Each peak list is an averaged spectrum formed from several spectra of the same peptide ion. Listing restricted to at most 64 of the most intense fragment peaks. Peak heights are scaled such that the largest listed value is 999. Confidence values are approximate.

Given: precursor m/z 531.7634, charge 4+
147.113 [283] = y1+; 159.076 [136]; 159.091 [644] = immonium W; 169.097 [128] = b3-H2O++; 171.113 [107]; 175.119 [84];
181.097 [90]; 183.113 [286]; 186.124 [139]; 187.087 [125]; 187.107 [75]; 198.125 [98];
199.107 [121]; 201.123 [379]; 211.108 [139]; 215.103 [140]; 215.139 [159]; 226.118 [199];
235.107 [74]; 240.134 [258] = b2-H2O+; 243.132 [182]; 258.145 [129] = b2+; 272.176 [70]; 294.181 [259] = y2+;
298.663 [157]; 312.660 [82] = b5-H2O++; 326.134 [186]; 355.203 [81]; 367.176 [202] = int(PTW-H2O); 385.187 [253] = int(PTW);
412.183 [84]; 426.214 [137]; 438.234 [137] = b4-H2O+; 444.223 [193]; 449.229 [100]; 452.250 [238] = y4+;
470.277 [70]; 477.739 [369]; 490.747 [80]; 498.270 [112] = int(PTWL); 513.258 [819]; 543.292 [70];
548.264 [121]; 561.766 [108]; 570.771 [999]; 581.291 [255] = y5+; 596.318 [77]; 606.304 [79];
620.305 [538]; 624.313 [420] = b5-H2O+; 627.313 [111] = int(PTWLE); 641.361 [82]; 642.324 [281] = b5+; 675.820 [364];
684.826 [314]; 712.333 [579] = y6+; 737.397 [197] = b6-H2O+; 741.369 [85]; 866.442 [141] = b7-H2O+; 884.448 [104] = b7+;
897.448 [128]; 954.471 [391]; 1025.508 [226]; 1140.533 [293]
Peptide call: EKPTWLEVDAGK(cm)MEGTFK
Estimated probability: 0.99
Mods: carboxymethylation on K12
Share of listed intensity explained: 35%
Protein: Small ribosomal subunit protein uS4 (rpsD, P0A7V8)
Position in protein: 166-183
Species: Escherichia coli
Order not shown by the fragments: E1-K2, P3-W5, L6-E7, V8-K12, G15-T16

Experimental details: In terms of species, the sample is from Escherichia coli. Precursors were fragmented using HCD.